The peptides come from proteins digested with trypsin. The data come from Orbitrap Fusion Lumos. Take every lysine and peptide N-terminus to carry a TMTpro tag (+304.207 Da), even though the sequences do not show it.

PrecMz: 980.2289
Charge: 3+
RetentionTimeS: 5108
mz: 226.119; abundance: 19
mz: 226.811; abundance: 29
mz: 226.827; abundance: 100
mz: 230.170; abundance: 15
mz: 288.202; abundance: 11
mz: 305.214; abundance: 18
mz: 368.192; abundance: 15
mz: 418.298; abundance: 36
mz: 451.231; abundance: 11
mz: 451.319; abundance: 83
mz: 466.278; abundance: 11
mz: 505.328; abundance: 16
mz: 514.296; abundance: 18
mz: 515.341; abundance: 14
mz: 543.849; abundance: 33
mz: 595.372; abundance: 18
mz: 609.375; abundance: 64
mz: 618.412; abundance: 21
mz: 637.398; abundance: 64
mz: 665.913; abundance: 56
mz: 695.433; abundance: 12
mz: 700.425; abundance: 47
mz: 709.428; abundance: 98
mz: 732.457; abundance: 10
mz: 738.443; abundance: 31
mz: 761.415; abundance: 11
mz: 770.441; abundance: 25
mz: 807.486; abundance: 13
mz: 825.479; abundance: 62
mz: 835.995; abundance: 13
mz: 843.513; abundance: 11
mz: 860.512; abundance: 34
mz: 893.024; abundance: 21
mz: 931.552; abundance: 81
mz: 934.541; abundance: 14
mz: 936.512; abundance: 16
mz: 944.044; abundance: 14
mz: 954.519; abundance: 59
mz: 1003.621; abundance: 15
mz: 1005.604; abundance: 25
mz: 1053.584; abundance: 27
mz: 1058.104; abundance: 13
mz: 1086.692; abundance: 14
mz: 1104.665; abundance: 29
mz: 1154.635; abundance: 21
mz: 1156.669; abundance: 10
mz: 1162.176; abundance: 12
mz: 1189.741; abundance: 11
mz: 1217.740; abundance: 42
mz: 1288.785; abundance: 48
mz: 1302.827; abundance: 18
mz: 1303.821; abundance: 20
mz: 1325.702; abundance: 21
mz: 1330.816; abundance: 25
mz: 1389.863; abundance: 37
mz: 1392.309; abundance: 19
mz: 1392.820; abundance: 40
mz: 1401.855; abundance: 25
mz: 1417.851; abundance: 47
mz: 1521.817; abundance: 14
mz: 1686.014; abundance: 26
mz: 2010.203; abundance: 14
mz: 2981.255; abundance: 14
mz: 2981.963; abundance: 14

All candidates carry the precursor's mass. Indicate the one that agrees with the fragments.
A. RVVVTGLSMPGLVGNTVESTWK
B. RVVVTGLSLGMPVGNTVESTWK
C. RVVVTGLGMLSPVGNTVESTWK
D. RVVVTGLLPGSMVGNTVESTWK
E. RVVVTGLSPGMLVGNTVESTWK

C, that is, RVVVTGLGMLSPVGNTVESTWK. Matched b and y fragment ions: 12 for A, 16 for B, 22 for C, 12 for D and 12 for E.

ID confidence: secure, 99%
Peak labels: cleaved tag = 305.21; int. PVGN = 368.19; y1 = 451.32; b7(2+) = 515.34; b8(2+) = 543.85; b9(2+) = 609.38; y2 = 637.40; b10(2+) = 665.91; b11-18(2+) = 700.43; b11(2+) = 709.43; y3 = 738.44; y11(2+) = 761.42; b13(2+) = 807.49; y4 = 825.48; b14(2+) = 836.00; b15(2+) = 893.02; b16-18(2+) = 934.54; y5-18 = 936.51; y5 = 954.52; y6 = 1053.58; b8 = 1086.69; y7 = 1154.64; a9 = 1189.74; b9 = 1217.74; a10 = 1302.83; a10+i = 1303.82; y9 = 1325.70; b10 = 1330.82; a11 = 1389.86; b11 = 1417.85; y11 = 1521.82
Another precursor seems to contribute: ISIGGQAPQVGNLIALTGKPELR, 3+, precursor 980.92. Ions: y2 = 288.20; b2 = 505.33; y4 = 514.30; b3 = 618.41; b5 = 732.46; b6 = 860.51; b7 = 931.55; y6 = 1003.62; y7 = 1104.67; b9 = 1156.67; y9 = 1288.79; y13 = 1686.01; y16 = 2010.20